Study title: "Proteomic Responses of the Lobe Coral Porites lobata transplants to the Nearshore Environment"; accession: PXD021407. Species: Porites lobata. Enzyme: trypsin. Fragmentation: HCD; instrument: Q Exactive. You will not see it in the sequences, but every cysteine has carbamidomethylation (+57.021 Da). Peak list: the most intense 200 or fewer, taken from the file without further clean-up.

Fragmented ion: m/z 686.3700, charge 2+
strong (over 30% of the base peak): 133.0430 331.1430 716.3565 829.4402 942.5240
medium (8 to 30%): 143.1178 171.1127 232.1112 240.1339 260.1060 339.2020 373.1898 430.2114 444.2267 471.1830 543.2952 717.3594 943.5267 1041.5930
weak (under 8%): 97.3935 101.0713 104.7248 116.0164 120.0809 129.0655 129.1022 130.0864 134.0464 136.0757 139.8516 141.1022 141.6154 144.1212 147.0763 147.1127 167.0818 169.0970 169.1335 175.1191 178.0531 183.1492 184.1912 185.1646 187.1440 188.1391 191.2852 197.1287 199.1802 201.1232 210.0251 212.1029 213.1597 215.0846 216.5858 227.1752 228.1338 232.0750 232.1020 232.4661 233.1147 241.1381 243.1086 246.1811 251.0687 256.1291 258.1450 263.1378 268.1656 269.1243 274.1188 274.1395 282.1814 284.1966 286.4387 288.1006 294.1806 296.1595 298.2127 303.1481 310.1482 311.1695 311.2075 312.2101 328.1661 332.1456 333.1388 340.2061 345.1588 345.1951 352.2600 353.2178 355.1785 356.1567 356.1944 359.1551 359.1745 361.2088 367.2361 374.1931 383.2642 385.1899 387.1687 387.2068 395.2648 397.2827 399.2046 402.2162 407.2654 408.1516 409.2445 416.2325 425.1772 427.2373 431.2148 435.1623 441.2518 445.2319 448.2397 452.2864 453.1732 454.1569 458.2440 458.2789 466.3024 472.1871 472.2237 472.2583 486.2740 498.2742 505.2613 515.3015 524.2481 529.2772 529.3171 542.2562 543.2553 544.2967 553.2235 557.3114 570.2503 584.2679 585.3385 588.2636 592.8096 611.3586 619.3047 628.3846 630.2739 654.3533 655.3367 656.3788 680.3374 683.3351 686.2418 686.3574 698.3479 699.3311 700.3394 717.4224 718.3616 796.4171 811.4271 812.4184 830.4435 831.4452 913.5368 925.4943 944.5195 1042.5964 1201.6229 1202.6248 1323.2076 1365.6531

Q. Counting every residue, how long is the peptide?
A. Its length is 13 residues.

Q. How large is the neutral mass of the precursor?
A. The neutral mass is 1370.725 Da, from (m/z − 1.00728) × 2.

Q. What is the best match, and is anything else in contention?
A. AVCVLLPNGSDVK
Conf.: very high

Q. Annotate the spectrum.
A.
* 147.11 = y(1)
* 246.18 = y(2)
* 361.21 = y(3)
* 448.24 = y(4)
* 505.26 = y(5)
* 619.30 = y(6)
* 716.36 = y(7)
* 829.44 = y(8)
* 942.52 = y(9)
* 1041.59 = y(10)
* 1201.62 = y(11)
* 171.11 = b(2)
* 331.14 = b(3)
* 430.21 = b(4)
* 543.30 = b(5)
* 656.38 = b(6)
* 129.10 = y(1)-H2O
* 130.09 = y(1)-NH3
* 698.35 = y(7)-H2O
* 699.33 = y(7)-NH3
* 811.43 = y(8)-H2O
* 812.42 = y(8)-NH3
* 925.49 = y(9)-NH3
* 143.12 = a(2)
* 303.15 = a(3)
* 402.22 = a(4)
* 515.30 = a(5)
* 628.38 = a(6)
* 185.16 = int(VL-CO)
* 199.18 = int(LL-CO)
* 212.10 = int(PN)
* 213.16 = int(VL)
* 227.18 = int(LL)
* 232.11 = int(VC-CO)
* 260.11 = int(VC)
* 269.12 = int(PNG)
* 356.16 = int(PNGS)
* 359.16 = int(GSDV)
* 359.17 = int(VCV)
* 373.19 = int(CVL)
* 471.18 = int(PNGSD)
* 472.26 = int(VCVL)
* 486.27 = int(CVLL)
* 570.25 = int(PNGSDV)
* 133.04 = imm C(cam)
* 134.05 = imm C(cam) 13C
* 144.12 = a(2) 13C
* 233.11 = int(VC-CO) 13C
* 332.15 = b(3) 13C
* 374.19 = int(CVL) 13C
* 431.21 = b(4) 13C
* 472.19 = int(PNGSD) 13C
* 544.30 = b(5) 13C
* 700.34 = y(7)-NH3 13C
* 717.36 = y(7) 13C
* 718.36 = y(7) 13C2
* 830.44 = y(8) 13C
* 831.45 = y(8) 13C2
* 943.53 = y(9) 13C
* 1042.60 = y(10) 13C
* 1202.62 = y(11) 13C